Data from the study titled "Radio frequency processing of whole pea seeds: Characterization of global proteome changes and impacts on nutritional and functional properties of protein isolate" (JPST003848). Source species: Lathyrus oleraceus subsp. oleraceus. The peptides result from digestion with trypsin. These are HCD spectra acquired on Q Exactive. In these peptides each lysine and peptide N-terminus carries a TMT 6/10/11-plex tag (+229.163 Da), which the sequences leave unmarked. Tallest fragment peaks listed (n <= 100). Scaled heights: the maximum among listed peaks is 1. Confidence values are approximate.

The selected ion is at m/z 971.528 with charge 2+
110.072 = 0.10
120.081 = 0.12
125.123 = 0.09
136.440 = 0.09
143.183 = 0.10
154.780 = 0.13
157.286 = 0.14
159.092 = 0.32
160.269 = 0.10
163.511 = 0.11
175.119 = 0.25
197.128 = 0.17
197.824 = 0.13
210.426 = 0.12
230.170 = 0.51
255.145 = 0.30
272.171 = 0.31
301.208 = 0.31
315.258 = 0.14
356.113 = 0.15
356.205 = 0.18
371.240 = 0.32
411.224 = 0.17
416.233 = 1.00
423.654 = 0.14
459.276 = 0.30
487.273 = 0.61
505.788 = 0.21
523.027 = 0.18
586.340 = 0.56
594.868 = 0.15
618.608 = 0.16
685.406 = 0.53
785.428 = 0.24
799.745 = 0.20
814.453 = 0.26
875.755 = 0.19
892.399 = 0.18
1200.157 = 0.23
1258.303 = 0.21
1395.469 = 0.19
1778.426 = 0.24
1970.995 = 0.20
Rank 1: ADAVVEITEWVEVPR 99%
Modifications: only the fixed ones | Calculated monoisotopic mass: 1941.0410 Da | Intensity explained: 58% | Cleavages seen: 10 of 14 | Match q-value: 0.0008 | Neutral mass: 1941.041 Da | Residues the ladder does not order: I7-E9, W10-E12
Peak annotations: 175.119 = y(1) | 272.171 = y(2) | 371.240 = y(3) | 785.428 = y(6) | 301.208 = b(1) | 416.233 = b(2) | 487.273 = b(3) | 586.340 = b(4) | 685.406 = b(5) | 814.453 = b(6) | 255.145 = y(2)-NH3 | 459.276 = a(3) | 197.128 = internal-VP | 159.092 = immonium W | 230.170 = tag ion